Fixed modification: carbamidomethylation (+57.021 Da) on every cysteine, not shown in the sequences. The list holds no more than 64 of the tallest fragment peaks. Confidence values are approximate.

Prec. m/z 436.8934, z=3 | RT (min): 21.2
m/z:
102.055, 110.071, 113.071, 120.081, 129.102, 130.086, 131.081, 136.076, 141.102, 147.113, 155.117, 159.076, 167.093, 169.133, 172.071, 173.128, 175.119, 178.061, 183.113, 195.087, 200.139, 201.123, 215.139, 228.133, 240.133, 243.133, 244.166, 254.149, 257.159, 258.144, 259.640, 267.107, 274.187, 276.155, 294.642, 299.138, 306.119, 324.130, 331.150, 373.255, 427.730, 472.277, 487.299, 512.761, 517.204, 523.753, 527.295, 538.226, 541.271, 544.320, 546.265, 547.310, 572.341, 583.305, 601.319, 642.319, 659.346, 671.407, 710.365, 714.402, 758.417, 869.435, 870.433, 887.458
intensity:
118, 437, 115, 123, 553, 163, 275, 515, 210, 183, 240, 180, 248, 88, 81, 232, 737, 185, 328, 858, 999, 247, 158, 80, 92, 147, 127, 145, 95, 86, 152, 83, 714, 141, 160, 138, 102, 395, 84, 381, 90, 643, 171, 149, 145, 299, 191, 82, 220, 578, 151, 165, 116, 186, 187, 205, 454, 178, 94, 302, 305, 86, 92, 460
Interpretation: NIGHEVDGNVVR (0.99)
PTMs: none; Formula: C54H89N19O19; Theoretical neutral mass: 1307.6582 Da; Intensity explained: 43%; Species: Homo sapiens; Precursor neutral mass: 1307.658 Da
Peak labels: imm E at 102.055 | imm H at 110.071 | y_1 at 175.119 | a_2 at 200.139 | b_2 at 228.133 | a_3 at 257.159 | y_2 at 274.187 | GHE-18 internal at 306.119 | GHE internal at 324.130 | y_3 at 373.255 | y_4 at 487.299 | y_9(2+) at 512.761 | y_5-17 at 527.295 | y_10(2+) at 541.271 | y_5 at 544.320 | y_6-17 at 642.319 | y_6 at 659.346 | y_7 at 758.417 | y_8-17 at 870.433 | y_8 at 887.458

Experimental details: Sampled organism(s): Homo sapiens. The sample: material: ejaculated spermatozoa. Proteins were cut into peptides with trypsin. Fragmentation = HCD.